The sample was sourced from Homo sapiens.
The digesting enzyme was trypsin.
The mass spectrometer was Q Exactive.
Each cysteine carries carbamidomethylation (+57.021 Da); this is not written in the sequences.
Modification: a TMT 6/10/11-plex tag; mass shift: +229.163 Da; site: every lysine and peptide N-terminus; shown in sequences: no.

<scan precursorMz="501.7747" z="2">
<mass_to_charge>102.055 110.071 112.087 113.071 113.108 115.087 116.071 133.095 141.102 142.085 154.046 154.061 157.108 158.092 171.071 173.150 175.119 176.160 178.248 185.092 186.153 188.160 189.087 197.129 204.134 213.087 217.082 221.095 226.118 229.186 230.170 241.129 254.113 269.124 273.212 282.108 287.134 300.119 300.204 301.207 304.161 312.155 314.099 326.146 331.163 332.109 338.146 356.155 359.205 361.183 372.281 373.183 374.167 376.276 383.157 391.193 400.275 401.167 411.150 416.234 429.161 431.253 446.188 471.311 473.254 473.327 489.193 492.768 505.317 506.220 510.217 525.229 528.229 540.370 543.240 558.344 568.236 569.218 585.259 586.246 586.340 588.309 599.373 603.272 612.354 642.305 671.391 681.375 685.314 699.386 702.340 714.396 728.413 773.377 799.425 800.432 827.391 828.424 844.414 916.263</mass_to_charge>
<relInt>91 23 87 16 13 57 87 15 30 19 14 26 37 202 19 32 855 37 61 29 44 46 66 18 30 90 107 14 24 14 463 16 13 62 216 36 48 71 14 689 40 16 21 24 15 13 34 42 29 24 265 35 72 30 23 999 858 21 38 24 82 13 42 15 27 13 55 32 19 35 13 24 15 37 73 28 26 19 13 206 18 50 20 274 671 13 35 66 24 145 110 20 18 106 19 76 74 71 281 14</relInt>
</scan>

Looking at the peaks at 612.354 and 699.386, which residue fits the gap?
The gap comes to 87.032. The residue that fits is serine (S), residue mass 87.032.

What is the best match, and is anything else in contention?
1. AVPDSER: 99%

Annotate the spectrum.
m/z 102.055: immonium E
m/z 112.087: immonium R-NH3
m/z 157.108: y1-H2O
m/z 158.092: y1-NH3
m/z 175.119: y1
m/z 185.092: internal PD-CO
m/z 189.087: internal SE-CO
m/z 197.129: internal VP
m/z 213.087: internal PD
m/z 217.082: internal SE
m/z 230.170: intact tag
m/z 273.212: a1
m/z 282.108: internal PDS-H2O
m/z 287.134: y2-NH3
m/z 300.119: internal PDS
m/z 301.207: b1
m/z 304.161: y2
m/z 312.155: internal VPD
m/z 314.099: internal DSE-H2O
m/z 332.109: internal DSE
m/z 372.281: a2
m/z 373.183: y3-H2O
m/z 374.167: y3-NH3
m/z 391.193: y3
m/z 400.275: b2
m/z 429.161: internal PDSE
m/z 489.193: y4-NH3
m/z 492.768: parent-H2O++
m/z 506.220: y4
m/z 585.259: y5-H2O
m/z 586.246: y5-NH3
m/z 603.272: y5
m/z 612.354: b4
m/z 671.391: a5
m/z 681.375: b5-H2O
m/z 685.314: y6-NH3
m/z 699.386: b5
m/z 702.340: y6
m/z 800.432: a6
m/z 828.424: b6

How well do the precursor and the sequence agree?
The calculated m/z equals 501.7745; accordingly, the error equals +0.4 ppm.

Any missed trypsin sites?
Count: 0.

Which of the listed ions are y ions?
y1, y2, y3, y4, y5 and y6.

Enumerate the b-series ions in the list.
b1, b2, b4, b5 and b6.